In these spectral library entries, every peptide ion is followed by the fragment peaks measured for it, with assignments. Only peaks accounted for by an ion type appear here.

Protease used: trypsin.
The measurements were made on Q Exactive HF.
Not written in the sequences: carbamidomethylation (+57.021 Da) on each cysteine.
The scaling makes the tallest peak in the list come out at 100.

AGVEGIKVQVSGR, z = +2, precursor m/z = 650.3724
773.46,100 y7+
645.36,83 y6+
943.57,53 y9+
228.13,52 b3+
1072.61,21 y10+
546.30,20 y5+
175.12,20 y1+
536.81,17 y10++
414.19,17 b5+
How sure: high, 99%

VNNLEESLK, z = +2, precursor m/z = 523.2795
718.39,100 y6+
347.23,56 y3+
605.31,53 y5+
832.44,52 y7+
214.12,49 b2+
197.09,45 b2-NH3+
946.48,39 y8+
476.27,33 y4+
260.20,30 y2+
How sure: high, 99%

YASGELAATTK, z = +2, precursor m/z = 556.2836
207.11,100 a2+
877.46,67 y9+
235.11,38 b2+
491.28,23 y5+
948.50,21 y10+
349.21,21 y3+
604.37,20 y6+
420.24,20 y4+
790.43,17 y8+
274.10,10 SGE internal
248.16,10 y2+
859.45,7 y9-H2O+
733.41,7 y7+
402.23,5 y4-H2O+
930.49,5 y10-H2O+
430.23,5 y9-H2O++
387.19,4 SGEL internal
256.09,4 SGE-H2O internal
322.14,4 b3+
345.14,3 ASGE internal
187.07,3 GE internal
465.75,3 y10-H2O++
159.08,3 AS internal
300.15,3 GEL internal
473.27,3 y5-H2O+
230.15,3 y2-H2O+
243.13,2 EL internal
371.19,2 GELA internal
772.42,2 y8-H2O+
185.13,2 LA internal
331.20,2 y3-H2O+
715.40,1 y7-H2O+
586.36,1 y6-H2O+
547.28,1 p-H2O++
How sure: high, 99%

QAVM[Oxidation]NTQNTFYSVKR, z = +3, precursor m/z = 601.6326
652.37,100 y5+
489.31,65 y4+
799.44,65 y6+
175.12,50 y1+
1014.53,38 y8+
900.49,29 y7+
282.14,20 b3-NH3+
172.11,18 a2+
1125.57,15 y9-NH3+
216.10,14 NT internal
997.50,14 y8-NH3+
200.10,13 b2+
262.09,13 M[Oxidation]N internal
1142.59,13 y9+
303.21,13 y2+
402.28,13 y3+
429.18,13 b4-NH3+
771.34,12 b7-H2O+
428.19,12 b4-H2O+
563.29,11 y9-NH3++
182.09,11 b2-H2O+
679.34,10 y11++
622.32,10 y10++
299.17,9 b3+
198.09,9 NT-H2O internal
188.10,9 NT-CO internal
542.24,8 b5-H2O+
286.19,8 y2-NH3+
613.32,8 y10-H2O++
326.69,8 y5++
643.29,7 b6-H2O+
281.16,7 b3-H2O+
230.11,7 TQ internal
400.23,7 y6++
245.16,6 y4++
183.08,6 b2-NH3+
344.15,6 NTQ internal
How sure: high, 99%